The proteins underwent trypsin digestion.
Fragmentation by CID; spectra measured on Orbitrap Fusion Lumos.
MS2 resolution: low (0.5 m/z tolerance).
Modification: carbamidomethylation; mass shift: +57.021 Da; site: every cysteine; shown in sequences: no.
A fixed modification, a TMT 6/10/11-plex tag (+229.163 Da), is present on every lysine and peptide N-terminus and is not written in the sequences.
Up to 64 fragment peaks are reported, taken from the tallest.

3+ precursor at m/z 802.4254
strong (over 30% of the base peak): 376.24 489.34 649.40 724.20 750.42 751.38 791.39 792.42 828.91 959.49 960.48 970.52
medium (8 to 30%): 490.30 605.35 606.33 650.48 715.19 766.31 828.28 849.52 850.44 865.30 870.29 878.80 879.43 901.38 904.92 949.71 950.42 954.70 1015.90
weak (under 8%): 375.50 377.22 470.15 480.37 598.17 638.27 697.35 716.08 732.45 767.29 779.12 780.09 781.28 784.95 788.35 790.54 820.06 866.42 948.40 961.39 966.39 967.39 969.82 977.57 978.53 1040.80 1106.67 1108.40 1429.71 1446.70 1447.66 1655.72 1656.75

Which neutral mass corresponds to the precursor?
The calculation (m/z − 1.00728) × 3 returns 2404.254 Da.

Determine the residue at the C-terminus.
Lysine (K)

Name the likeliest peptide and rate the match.
DFLWPAPNEEQVTCLK [0.99]

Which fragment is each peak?
ion	m/z
y1+	376.24
y1+ 13C	377.22
y2+	489.34
y2+ 13C	490.30
b3+	605.35
b3+ 13C	606.33
y3+	649.40
b10++ or y10-H2O++	715.19
y10++	724.20
y4-H2O+	732.45
y4+	750.42
y4+ 13C	751.38
b4+	791.39
b4+ 13C	792.42
b12++	828.91
y5+	849.52
y5+ 13C	850.44
b13++	879.43
y13++	901.38
b14-H2O++ or b14-NH3++	950.42
b6+	959.49
b6+ 13C	960.48
y6+	977.57
b15++	1015.90
y7+	1106.67
y10-NH3+	1429.71
y10+	1446.70
y10+ 13C	1447.66
b12+	1655.72

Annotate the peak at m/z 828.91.
At m/z 828.91 the ion is b12++, which denotes the first 12 residues (DFLWPAPNEEQV), charge 2+.

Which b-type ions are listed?
b3, b4, b6, b12, b13 and b15.

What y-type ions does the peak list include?
y1, y2, y3, y4, y5, y6, y7, y10 and y13.